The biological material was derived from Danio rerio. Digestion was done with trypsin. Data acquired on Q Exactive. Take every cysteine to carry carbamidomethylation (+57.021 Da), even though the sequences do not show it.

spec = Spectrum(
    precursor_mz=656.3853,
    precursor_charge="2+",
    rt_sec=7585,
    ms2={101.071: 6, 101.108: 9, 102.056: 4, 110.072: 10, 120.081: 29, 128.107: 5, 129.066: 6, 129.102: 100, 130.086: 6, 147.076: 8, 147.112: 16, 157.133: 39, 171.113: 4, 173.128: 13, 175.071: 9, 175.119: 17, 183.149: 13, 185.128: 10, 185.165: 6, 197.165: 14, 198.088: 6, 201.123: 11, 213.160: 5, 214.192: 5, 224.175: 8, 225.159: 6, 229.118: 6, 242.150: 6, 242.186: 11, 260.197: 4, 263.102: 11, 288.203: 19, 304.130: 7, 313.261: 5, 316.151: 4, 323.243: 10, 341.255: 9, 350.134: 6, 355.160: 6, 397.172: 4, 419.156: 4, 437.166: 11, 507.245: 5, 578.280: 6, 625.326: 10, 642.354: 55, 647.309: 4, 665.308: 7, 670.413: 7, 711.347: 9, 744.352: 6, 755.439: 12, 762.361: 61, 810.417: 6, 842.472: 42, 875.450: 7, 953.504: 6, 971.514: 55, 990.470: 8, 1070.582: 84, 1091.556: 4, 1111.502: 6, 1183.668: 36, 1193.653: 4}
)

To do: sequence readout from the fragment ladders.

The neutral mass of the precursor (m/z 656.3853, 2+) is 1310.756 Da.

Here is the y series, read from the C-terminus and starting from water plus a proton (19.018):
y1 175.119: +156.101 = R
y2 288.203: +113.084 = L/I
y(n) 642.354: +354.151 = an open gap
y(n) 755.439: +113.085 = L/I
y(n) 842.472: +87.033 = S
y(n) 971.514: +129.042 = E
y(n) 1070.582: +99.068 = V
y(n) 1183.668: +113.086 = L/I
End of the y ladder to MH+: 128.10 = K

b series read N-terminus first; origin at a proton (1.007):
b2 242.186: +241.179 = a gap, perhaps K + L/I
b3 341.255: +99.069 = V
b(n) 670.413: +329.158 = an open gap

Putting the steps together: KLVESL{354.151}LR. This is not a full sequence. L is written for L/I.

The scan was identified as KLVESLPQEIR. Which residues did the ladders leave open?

The gap of 354.151 is PQE, calculated 354.154.
Whole peptide: calculated 1310.756 Da, measured 1310.756.

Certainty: 99%
Marked peaks: y1 +R 175.119, y2 +I 288.203, y5 +PQE 642.354, y6 +L 755.439, y7 +S 842.472, y8 +E 971.514, y9 +V 1070.582, y10 +L 1183.668, b2 +KL 242.186, b3 +V 341.255, b6 +ESL 670.413, y5-NH3 625.326, y8-H2O 953.504, b2-H2O 224.175, b2-NH3 225.159, b3-H2O 323.243, a1 101.108, a2 214.192, a3 313.261, int SL-CO 173.128, int LV-CO 185.165, int SL 201.123, int LV 213.160, int VE 229.118, int VES 316.151, int PQE 355.160, Imm-Q 101.071, Imm-E 102.056